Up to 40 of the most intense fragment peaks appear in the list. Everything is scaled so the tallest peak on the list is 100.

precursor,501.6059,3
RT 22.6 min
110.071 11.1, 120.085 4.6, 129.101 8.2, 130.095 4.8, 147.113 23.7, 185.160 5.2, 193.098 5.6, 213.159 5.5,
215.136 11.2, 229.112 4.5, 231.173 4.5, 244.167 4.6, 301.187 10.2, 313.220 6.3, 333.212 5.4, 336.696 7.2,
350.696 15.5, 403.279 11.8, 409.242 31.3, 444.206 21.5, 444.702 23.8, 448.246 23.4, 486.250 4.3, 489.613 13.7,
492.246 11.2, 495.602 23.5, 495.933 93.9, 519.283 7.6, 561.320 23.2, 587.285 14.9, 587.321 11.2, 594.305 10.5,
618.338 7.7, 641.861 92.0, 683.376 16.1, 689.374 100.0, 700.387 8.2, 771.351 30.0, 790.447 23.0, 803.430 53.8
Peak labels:
110.071	immonium H
129.101	y1-H2O
147.113	y1
193.098	a2
333.212	y3
350.696	b6^2+
448.246	y4
486.250	b4
495.602	p-H2O^3+
495.933	p-NH3^3+
519.283	b9-H2O^2+
561.320	y5
587.285	b5
641.861	y11^2+
689.374	y6
700.387	b6
803.430	y7
Match: GYKHTLNQIDSVK
Est. probability: 0.99
Also possible: none in contention
Chemical formula: C66H107N19O21 | Calculated monoisotopic mass: 1501.7889 Da | Mass error: +4.6 ppm | Intensity explained: 65% | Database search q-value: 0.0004 | Protein: Alpha-2-HS-glycoprotein (AHSG, P12763) | Organism: Bos taurus | Neutral mass: 1501.796 Da

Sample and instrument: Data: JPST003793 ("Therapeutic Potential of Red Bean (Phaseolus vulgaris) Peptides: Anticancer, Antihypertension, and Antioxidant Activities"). Material from Homo sapiens was analysed. The study isolated anticancer peptides from a pepsin hydrolysate of germinated red bean protein and identified RB-8 (LIIPATSTKFL) as active against colorectal and cervical cancer cells. Shotgun proteomics compared CaCO2 and SiHa cells treated with RB-8 at its IC50 for 24 h against untreated cells, in triplicate. Cells lysed in 0.5% SDS, acetone-precipitated, reduced (DTT), alkylated (iodoacetamide), trypsin-digested in solution; nanoLC on Acclaim PepMap C18, 30 min 5–55% acetonitrile gradient, Bruker impact II Q-TOF, CaptiveSpray ESI, CID MS/MS. Conditions of this sample: strain: Caco-2 (colon adenocarcinoma); material: cells; treatment: RB-8 peptide (LIIPATSTKFL); dose: 490.625 µg/mL; time: 24 h; medium: DMEM with 10% fetal bovine serum; method: nanoLC-Q-TOF shotgun proteomics. Digestion: trypsin.